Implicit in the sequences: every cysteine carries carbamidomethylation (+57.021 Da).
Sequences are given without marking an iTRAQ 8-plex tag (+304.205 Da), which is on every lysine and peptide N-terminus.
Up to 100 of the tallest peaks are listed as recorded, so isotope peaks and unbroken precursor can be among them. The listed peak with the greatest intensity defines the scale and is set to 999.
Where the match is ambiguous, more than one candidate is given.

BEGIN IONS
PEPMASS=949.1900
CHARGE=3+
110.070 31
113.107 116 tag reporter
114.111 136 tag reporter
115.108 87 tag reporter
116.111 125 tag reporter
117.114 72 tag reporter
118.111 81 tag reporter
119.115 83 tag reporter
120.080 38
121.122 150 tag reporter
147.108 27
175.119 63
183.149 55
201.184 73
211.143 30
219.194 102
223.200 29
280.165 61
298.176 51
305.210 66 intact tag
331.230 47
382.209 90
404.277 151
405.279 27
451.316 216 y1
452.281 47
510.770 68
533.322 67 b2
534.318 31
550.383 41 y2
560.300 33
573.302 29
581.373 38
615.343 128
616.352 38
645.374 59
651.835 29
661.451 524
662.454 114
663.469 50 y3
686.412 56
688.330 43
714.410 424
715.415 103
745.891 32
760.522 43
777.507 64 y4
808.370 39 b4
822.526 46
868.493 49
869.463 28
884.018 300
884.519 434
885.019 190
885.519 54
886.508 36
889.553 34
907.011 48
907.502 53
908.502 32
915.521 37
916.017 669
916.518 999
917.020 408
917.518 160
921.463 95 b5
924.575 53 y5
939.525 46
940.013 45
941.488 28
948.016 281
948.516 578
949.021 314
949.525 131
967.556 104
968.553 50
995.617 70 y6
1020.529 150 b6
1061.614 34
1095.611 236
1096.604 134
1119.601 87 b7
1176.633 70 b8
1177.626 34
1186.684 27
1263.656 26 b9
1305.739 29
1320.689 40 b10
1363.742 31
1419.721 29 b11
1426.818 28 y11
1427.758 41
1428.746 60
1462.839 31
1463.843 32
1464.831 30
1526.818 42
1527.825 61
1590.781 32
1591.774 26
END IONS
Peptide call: EVDCLVVGSGVSGSSLAFNLVK - probable
PTMs: only the fixed ones; Molecular formula: C111[13C]14H209N31[15N]2O39S; Share of listed intensity explained: 19%; Backbone bonds with an ion: 15 of 21; Taxon: Phaeodactylum tricornutum

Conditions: The sample is from Phaeodactylum tricornutum. Experimental condition: material: cells. Peptides were produced with trypsin as the protease. Spectrometer: LTQ Orbitrap Velos.